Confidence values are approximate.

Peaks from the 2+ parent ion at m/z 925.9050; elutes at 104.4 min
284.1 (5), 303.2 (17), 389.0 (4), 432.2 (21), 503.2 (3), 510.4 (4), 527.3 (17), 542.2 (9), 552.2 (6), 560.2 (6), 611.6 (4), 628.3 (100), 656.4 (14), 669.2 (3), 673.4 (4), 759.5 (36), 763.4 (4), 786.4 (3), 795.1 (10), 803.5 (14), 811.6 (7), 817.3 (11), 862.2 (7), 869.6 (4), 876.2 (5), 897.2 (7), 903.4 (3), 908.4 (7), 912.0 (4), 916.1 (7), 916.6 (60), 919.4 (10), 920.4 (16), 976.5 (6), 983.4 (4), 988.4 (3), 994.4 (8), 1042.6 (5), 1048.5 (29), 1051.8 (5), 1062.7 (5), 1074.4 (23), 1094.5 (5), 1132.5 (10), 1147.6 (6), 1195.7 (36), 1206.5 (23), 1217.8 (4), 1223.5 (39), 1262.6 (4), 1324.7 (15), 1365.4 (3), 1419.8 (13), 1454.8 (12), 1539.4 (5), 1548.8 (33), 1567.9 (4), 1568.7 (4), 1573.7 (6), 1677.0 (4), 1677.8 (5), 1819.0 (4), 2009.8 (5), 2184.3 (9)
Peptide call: PWNEEFEC[Carbamidomethyl]MPVEQR 99%
Modifications: carbamidomethylation on C8
Formula: C80H115N21O26S2
Calculated mass: 1849.7764 Da
Cleavages seen: 9 of 13
Protein: Phenylacetate-coenzyme A ligase (dnm_055680, A0A975BPV6)
Protein positions: 2-15
Organism: Desulfonema magnum
Observed mass: 1849.795 Da
Peak identities: 628.3 (y5), 916.6 (prec-H2O 2+), 1223.5 (b9), 759.5 (y6), 1195.7 (y9), 1548.8 (b12), 1048.5 (y8), 1206.5 (b9-NH3), 1074.4 (b8-H2O), 432.2 (y3), 303.2 (y2), 527.3 (b4), 1324.7 (y10), 803.5 (b6), 656.4 (b5), 1419.8 (b11), 919.4 (y7), 284.1 (b2), 1568.7 (y12 13C), 1567.9 (y12), 786.4 (b6-NH3)

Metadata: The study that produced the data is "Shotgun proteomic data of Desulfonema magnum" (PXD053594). Origin (species): Desulfonema magnum str. Montpellier. Sample details: material: cells; medium: succinate; extract: whole-cell lysate, in-solution tryptic digest (shotgun). Proteolytic enzyme: trypsin. Mass spectrometer used: Bruker Daltonics amaZon series. MS2 resolution: low (0.5 m/z tolerance).